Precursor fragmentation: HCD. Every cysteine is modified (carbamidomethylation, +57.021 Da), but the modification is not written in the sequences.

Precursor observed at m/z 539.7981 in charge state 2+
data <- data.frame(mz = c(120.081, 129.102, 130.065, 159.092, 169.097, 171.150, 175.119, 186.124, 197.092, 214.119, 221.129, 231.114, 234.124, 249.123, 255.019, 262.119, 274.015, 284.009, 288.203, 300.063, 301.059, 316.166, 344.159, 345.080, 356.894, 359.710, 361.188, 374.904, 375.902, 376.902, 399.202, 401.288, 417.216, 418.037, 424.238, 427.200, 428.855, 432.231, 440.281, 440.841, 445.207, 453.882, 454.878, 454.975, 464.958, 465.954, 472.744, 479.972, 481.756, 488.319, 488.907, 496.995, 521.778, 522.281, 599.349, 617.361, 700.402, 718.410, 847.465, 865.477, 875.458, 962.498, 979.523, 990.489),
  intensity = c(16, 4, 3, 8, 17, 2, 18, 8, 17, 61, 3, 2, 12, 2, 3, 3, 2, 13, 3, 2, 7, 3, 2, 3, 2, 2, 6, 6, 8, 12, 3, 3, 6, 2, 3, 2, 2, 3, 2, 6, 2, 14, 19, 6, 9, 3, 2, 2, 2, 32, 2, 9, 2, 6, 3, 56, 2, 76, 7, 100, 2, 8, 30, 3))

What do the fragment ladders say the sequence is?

Precursor neutral mass is 1077.582 Da (m/z 539.7981, charge state 2+).

y ions, from the C-terminus, starting at water plus a proton (19.018):
y1 175.119: +156.101 = R
y2 288.203: +113.084 = L/I
y3 401.288: +113.085 = L/I
y4 488.319: +87.031 = S
y5 617.361: +129.042 = E
y6 718.410: +101.049 = T
y7 865.477: +147.067 = F
y8 979.523: +114.046 = N
Mass difference, last y ion to MH+: 99.07 = V

Start at 1.007 (a proton) and follow the b series from the N-terminus:
b2 214.119: +213.112 = tentatively G + R, or N + V, order unknown
b3 361.188: +147.069 = F

The peptide that matches is VNFTESLLR, with a calculated mass of 1077.582 Da. The mass differences alone cannot distinguish L from I.

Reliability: 0.99
Fragment annotation: 175.119 [y1 +R], 288.203 [y2 +L], 401.288 [y3 +L], 488.319 [y4 +S], 617.361 [y5 +E], 718.410 [y6 +T], 359.710 [y6^2], 865.477 [y7 +F], 979.523 [y8 +N], 214.119 [b2 +VN], 361.188 [b3 +F], 599.349 [y5-18], 700.402 [y6-18], 847.465 [y7-18], 424.238 [y7-18^2], 962.498 [y8-17], 481.756 [y8-17^2], 197.092 [b2-17], 344.159 [b3-17], 445.207 [b4-17], 186.124 [a2], 221.129 [FT-28 internal], 231.114 [FT-18 internal], 234.124 [NF-28 internal], 249.123 [FT internal], 262.119 [NF internal], 120.081 [imm(F)]